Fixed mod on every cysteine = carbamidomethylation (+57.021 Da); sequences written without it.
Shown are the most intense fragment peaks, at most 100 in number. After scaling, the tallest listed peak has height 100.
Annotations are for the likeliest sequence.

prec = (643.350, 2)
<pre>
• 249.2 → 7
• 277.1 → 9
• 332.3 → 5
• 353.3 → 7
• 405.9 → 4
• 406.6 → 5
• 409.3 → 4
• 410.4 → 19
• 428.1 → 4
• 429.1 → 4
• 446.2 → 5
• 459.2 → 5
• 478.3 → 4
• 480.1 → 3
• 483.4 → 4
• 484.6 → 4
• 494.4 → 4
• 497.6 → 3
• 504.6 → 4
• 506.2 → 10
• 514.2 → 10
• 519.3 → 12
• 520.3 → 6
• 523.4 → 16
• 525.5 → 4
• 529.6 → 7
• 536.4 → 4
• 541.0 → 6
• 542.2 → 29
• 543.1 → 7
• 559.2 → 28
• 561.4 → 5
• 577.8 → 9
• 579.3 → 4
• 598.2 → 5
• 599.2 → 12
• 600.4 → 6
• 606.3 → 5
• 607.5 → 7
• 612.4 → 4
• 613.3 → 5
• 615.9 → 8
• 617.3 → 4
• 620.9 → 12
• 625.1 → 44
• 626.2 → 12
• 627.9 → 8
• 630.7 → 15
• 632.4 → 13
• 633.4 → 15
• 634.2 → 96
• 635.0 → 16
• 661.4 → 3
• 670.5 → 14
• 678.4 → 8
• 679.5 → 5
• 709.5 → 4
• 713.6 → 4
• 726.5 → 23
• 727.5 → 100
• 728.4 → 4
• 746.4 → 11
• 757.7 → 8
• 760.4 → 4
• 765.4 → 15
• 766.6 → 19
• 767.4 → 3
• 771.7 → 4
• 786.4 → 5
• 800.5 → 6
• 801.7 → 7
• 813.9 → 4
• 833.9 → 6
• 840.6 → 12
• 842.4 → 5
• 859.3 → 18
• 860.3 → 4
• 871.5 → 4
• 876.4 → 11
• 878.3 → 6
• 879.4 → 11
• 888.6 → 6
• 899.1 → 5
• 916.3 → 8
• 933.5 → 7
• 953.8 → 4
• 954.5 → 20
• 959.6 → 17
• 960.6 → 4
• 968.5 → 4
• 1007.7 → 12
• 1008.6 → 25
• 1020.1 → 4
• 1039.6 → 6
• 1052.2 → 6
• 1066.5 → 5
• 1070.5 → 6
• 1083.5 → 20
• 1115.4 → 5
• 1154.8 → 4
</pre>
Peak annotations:
249.2  y2-NH3
332.3  b3
353.3  y3
410.4  y4
428.1  b4-H2O
429.1  b4-NH3
446.2  b4
523.4  y5
542.2  b5-NH3
543.1  b5-NH3 isotope
559.2  b5
577.8  y11++
598.2  b6-H2O
599.2  b6-NH3
600.4  b6-NH3 isotope
634.2  p-H2O++
670.5  y6
709.5  y7-H2O
727.5  y7
728.4  y7 isotope
746.4  b7-NH3
840.6  y8
859.3  b8-NH3
860.3  b8-NH3 isotope
876.4  b8
916.3  b9-NH3
933.5  b9
954.5  y9
1083.5  y10
1154.8  y11
Call: MAENLGFLGSLK(+6) - secure
Formula: C51[13C]6H94N14O17S
Intensity explained: 48%
Cleavages seen: 9 of 11
Protein: Succinate--CoA ligase [GDP-forming] subunit beta, mitochondrial (Suclg2, Q9Z2I8)
Protein positions: 208-219
Organism: Mus musculus
Precursor neutral mass: 1284.685 Da

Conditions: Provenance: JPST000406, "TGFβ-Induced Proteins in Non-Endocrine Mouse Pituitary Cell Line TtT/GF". The sample comes from Mus musculus. Conditions of this sample: strain: TtT/GF; material: cultured cells; silac mix: vehicle (light) and TGFβ (heavy); fraction: fraction 10. enzyme=trypsin. Run on LTQ Orbitrap. MS2 resolution: low (0.5 m/z tolerance).